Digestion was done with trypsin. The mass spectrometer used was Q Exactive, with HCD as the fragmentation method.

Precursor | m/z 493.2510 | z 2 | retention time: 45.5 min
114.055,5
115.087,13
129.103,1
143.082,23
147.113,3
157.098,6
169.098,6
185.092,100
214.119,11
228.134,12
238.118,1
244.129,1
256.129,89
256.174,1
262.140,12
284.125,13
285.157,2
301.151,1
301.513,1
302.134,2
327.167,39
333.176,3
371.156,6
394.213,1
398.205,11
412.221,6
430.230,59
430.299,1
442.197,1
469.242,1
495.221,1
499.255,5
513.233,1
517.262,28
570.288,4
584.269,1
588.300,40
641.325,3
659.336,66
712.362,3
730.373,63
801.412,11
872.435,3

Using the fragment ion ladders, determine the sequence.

The neutral mass of the precursor (m/z 493.2510, 2+) is 984.487 Da.

We read the y series from the C-terminus, starting from water plus a proton (19.018):
y1 147.113: +128.095 = K
y2 262.140: +115.027 = D
y3 333.176: +71.036 = A
y4 430.230: +97.054 = P
y5 517.262: +87.032 = S
y6 588.300: +71.038 = A
y7 659.336: +71.036 = A
y8 730.373: +71.037 = A
y9 801.412: +71.039 = A
From the final y ion to the whole peptide (MH+): 184.08 = possibly P + S (order not shown)

b series, read from the N-terminus, starting from a proton (1.007):
b1 114.055: +113.048 = A with the terminal +42.01
b2 185.092: +71.037 = A
b3 256.129: +71.037 = A
b4 327.167: +71.038 = A
b5 398.205: +71.038 = A
b6 469.242: +71.037 = A

The spectrum is assigned to [+42.0106]-AAAAAASPADK, calculated mass 984.488 Da.

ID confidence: near certain
Peak annotations: 114.06 b1, 115.09 internal-AA-CO, 129.10 y1-H2O, 143.08 internal-AA, 147.11 y1, 157.10 a2, 169.10 internal-PA, 185.09 b2, 214.12 internal-AAA, 228.13 a3, 238.12 b3-H2O, 244.13 y2-H2O, 256.13 b3, 262.14 y2, 284.13 internal-PAD, 285.16 internal-AAAA, 301.15 internal-AAAS, 327.17 b4, 333.18 y3, 371.16 internal-SPAD, 398.21 b5, 412.22 y4-H2O, 430.23 y4, 469.24 b6, 499.26 y5-H2O, 517.26 y5, 570.29 y6-H2O, 588.30 y6, 641.33 y7-H2O, 659.34 y7, 712.36 y8-H2O, 730.37 y8, 801.41 y9